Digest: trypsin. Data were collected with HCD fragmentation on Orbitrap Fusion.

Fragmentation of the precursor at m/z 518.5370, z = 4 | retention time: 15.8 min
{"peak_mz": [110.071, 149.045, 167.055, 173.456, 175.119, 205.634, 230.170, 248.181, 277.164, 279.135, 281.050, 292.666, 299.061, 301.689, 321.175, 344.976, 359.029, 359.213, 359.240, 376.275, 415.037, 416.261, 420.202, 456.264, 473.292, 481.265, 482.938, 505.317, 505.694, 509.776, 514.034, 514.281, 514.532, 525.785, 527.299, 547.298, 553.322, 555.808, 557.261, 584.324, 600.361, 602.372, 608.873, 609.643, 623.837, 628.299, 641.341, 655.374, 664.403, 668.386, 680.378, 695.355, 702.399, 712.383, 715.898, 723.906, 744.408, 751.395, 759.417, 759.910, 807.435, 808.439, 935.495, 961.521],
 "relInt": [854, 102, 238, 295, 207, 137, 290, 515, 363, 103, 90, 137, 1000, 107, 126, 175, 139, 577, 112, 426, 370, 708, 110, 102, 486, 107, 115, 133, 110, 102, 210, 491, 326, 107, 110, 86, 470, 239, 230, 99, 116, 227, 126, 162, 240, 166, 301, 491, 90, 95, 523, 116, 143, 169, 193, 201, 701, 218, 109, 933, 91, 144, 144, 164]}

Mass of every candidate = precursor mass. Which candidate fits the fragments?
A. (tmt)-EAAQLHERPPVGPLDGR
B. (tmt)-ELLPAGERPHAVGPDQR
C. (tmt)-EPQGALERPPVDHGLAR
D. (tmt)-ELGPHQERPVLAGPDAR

Answer: C, (tmt)-EPQGALERPPVDHGLAR.

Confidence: 99%
Matched peaks: 759.910 -> b12++; 110.071 -> imm(H); 416.261 -> y4+; 744.408 -> y14++; 359.213 -> b1+; 680.378 -> y12++; 514.281 -> p-NH3++++; 553.322 -> y5+; 277.164 -> y5++; 514.532 -> p-NH3++++ isotope; 641.341 -> b4+; 230.170 -> whole tag; 623.837 -> y11++; 555.808 -> b8++; 751.395 -> b12-NH3++; 514.034 -> p-H2O++++; 175.119 -> y1+; 715.898 -> y13++; 712.383 -> b5+; 961.521 -> y9+; 808.439 -> y15++; 702.399 -> b11++; 321.175 -> y9+++; 695.355 -> b5-NH3+; 359.240 -> y3+; 481.265 -> y9++; 456.264 -> b2+; 584.324 -> b3+; 547.298 -> b8-NH3++